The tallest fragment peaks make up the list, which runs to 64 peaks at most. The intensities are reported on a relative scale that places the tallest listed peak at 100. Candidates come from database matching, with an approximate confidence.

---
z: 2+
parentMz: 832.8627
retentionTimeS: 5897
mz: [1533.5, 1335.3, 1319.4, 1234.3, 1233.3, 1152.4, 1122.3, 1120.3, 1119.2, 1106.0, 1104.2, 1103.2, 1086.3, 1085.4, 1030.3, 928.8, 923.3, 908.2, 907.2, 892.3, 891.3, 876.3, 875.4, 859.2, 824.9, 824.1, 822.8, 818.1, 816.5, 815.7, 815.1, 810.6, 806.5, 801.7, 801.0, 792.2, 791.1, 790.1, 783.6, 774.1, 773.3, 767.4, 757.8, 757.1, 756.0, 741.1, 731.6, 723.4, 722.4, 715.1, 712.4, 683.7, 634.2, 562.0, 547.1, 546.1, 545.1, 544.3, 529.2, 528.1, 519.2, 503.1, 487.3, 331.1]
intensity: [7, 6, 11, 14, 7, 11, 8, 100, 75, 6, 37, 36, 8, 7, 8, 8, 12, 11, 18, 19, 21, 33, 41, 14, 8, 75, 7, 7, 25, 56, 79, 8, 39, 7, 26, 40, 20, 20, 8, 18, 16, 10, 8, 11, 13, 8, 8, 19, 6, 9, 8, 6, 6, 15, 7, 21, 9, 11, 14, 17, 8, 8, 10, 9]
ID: MAQTNPM(ox)PGSM(ox)GPWK
Assignment confidence: 90%
Modifications: oxidation on M7 and oxidation on M11; Theoretical neutral mass: 1663.7157 Da; Precursor error: -2.9 ppm; Intensity explained: 28%; Precursor neutral mass: 1663.711 Da; Order not fixed by the main ion series: P6-M7, P8-S10, G12-K15
Explained peaks:
| m/z | ion |
|---|---|
| 331.1 | b3 |
| 487.3 | y4 |
| 528.1 | b5-H2O |
| 546.1 | b5 |
| 547.1 | b5 isotope |
| 634.2 | y5 |
| 731.6 | y13 2+ |
| 767.4 | y14 2+ |
| 773.3 | b7-NH3 |
| 790.1 | b7 |
| 824.1 | prec-H2O 2+ |
| 859.2 | a8 |
| 875.4 | y8 |
| 1119.2 | y10 |
| 1233.3 | y11 |
| 1533.5 | y14 |

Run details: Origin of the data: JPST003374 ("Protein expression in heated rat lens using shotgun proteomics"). Recorded for this sample: material: lens. Cleaved with trypsin. Recorded with CID fragmentation (instrument: LTQ Orbitrap). Fragments were measured at unit resolution, so match them within 0.5 m/z.